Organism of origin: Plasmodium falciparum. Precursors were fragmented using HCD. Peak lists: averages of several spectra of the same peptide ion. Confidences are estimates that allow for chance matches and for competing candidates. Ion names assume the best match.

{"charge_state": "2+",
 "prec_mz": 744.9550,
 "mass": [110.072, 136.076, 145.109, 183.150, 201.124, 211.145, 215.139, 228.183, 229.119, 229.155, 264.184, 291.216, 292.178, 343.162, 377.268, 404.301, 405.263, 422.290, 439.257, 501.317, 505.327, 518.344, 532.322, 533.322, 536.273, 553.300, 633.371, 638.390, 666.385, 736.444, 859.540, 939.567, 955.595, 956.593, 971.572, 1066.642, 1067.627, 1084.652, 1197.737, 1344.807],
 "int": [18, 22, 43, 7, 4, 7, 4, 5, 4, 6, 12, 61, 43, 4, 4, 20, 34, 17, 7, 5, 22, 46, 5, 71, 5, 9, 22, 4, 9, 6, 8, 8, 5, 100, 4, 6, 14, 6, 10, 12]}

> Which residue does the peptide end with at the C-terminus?
Lysine, symbol K.

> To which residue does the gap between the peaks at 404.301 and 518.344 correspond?
The gap equals 114.043 and corresponds to asparagine (N), which has a residue mass of 114.043.

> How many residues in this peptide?
Residue count: 10.

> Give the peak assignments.
291.22: y1 | 404.30: y2 | 518.34: y3 | 633.37: y4 | 859.54: y6 | 956.59: y7 | 1084.65: y8 | 1197.74: y9 | 292.18: b1 | 405.26: b2 | 533.32: b3 | 971.57: b7 | 501.32: y3-17 | 939.57: y7-17 | 1066.64: y8-18 | 264.18: a1 | 377.27: a2 | 505.33: a3 | 736.44: precursor-17(2+) | 183.15: internal PL-28 | 201.12: internal LD-28 | 211.15: internal PL | 229.12: internal LD | 343.16: internal LDN | 439.26: internal PLLD | 553.30: internal PLLDN | 666.39: internal PLLDNI | 145.11: intact tag

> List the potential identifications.
[iTRAQ4plex]-FLQPLLDNIK[iTRAQ4plex]
Estimated confidence: 99%